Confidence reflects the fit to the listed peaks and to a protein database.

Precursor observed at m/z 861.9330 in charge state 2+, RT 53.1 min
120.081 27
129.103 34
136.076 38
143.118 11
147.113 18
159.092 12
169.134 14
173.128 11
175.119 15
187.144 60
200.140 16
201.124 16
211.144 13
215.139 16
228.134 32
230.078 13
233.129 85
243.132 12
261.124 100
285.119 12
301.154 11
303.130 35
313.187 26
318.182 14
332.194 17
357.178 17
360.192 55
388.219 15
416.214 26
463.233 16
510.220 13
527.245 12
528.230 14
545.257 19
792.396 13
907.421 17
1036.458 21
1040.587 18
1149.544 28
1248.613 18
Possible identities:
1. TIPYVLEDSLEMNAK: very strong
Modifications: none | Formula: C76H123N17O26S | Error: -1.8 ppm | Bonds covered: 9 of 14 | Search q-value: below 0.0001 | Protein match: Meprin A subunit beta (Mep1b, Q61847) | Species: Mus musculus | Observed mass: 1721.851 Da | Cleavage: one end was not made by the enzyme | Stretches of unproven order: T1-I2, P3-Y4, S9-E11, N13-A14
Matched peaks:
  129.10 y1-H2O
  136.08 imm Y
  147.11 y1
  187.14 a2
  200.14 y2-H2O
  201.12 y2-NH3
  215.14 b2
  332.19 y3
  360.19 internal-PYV
  463.23 y4
  510.22 y9-NH3++
  792.40 y7
  907.42 y8
  1036.46 y9
  1149.54 y10
  1248.61 y11

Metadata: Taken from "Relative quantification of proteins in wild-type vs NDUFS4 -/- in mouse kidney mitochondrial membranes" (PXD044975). The sample originates from Mus musculus. Sample conditions: material: kidney mitochondrial membranes; genotype: Ndufs4 knockout (-/-); health: Leigh syndrome model; time: age 4-5 weeks. Protease: trypsin. Tandem mass spectra were obtained on Q Exactive HF by means of HCD fragmentation.